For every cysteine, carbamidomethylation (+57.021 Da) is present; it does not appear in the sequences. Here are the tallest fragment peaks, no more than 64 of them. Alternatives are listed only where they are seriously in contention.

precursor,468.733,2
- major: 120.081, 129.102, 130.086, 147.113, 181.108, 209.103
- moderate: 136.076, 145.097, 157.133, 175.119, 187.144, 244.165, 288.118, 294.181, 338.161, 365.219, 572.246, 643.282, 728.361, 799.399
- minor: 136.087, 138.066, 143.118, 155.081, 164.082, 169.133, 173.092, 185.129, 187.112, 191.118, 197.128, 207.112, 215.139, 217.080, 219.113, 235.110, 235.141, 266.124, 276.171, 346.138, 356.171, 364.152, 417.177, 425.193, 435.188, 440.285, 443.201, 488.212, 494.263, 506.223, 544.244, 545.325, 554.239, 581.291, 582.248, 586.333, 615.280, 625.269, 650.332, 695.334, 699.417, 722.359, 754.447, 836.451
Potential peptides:
1. HAFSEAFK 0.99
Modified residues: none
Calculated monoisotopic mass: 935.4501 Da
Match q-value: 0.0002
Ion assignments: 147.113 -> y1, 294.181 -> y2, 365.219 -> y3, 494.263 -> y4, 581.291 -> y5, 728.361 -> y6, 799.399 -> y7, 209.103 -> b2, 356.171 -> b3, 443.201 -> b4, 572.246 -> b5, 643.282 -> b6, 129.102 -> y1-H2O, 130.086 -> y1-NH3, 276.171 -> y2-H2O, 338.161 -> b3-H2O, 425.193 -> b4-H2O, 554.239 -> b5-H2O, 625.269 -> b6-H2O, 181.108 -> a2, 191.118 -> internal AF-CO, 217.080 -> internal SE, 219.113 -> internal AF, 288.118 -> internal SEA, 346.138 -> internal FSE-H2O, 364.152 -> internal FSE, 435.188 -> internal AFSE, 120.081 -> imm F

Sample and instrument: Peptides were generated by digestion with trypsin. MS instrument: Q Exactive HF | fragmentation: HCD.